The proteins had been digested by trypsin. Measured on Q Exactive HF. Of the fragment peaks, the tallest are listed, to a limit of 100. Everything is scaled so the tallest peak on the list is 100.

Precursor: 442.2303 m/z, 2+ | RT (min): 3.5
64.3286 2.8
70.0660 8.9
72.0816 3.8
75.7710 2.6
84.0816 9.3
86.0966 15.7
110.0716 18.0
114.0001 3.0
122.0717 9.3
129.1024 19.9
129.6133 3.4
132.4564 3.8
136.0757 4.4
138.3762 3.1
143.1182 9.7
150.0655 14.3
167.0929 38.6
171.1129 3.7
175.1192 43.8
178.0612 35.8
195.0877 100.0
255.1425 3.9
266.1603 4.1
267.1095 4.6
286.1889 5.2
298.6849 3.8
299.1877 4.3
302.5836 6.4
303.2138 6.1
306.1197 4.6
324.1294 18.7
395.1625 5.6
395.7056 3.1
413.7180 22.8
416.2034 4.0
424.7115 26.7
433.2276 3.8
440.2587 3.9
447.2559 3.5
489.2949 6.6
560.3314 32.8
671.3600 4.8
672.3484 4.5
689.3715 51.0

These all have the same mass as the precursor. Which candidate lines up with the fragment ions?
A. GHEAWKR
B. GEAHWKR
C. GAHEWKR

A
Ion types: b and y; matched: 9 for A, 5 for B and 5 for C.

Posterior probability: 99%
Ions assigned:
175.12 → y1
303.21 → y2
489.29 → y3
560.33 → y4
689.37 → y5
413.72 → y6(2+)
195.09 → b2
324.13 → b3
395.16 → b4
286.19 → y2-NH3
671.36 → y5-H2O
672.35 → y5-NH3
306.12 → b3-H2O
167.09 → a2
433.23 → prec-H2O(2+)
267.11 → int HE
84.08 → immonium K-NH3
110.07 → immonium H